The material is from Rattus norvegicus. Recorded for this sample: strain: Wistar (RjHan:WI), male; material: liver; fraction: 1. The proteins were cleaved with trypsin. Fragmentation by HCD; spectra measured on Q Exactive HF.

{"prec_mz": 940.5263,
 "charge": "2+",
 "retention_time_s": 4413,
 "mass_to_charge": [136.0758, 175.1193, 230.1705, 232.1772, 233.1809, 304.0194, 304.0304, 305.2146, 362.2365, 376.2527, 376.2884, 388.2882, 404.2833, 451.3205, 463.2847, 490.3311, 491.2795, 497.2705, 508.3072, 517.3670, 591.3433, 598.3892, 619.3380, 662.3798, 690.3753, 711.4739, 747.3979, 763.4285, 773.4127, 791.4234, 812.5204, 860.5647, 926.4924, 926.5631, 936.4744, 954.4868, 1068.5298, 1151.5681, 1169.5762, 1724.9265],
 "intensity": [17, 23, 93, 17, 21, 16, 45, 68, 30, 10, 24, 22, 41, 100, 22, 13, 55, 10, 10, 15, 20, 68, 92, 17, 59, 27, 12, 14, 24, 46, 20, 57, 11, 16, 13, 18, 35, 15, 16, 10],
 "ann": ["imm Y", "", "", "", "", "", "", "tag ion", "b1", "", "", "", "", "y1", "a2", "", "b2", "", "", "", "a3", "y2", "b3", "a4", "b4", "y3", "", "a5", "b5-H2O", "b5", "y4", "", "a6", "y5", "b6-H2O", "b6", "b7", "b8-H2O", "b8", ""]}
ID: (tmtpro)-GEQATYNTLFK(tmtpro) 0.99
Modifications: a TMTpro tag on the N-terminus and a TMTpro tag on K11
Formula: C73[13C]14H136N16[15N]4O25
Monoisotopic mass: 1879.0337 Da
Bond coverage: 10 of 10
Order not shown by the fragments: none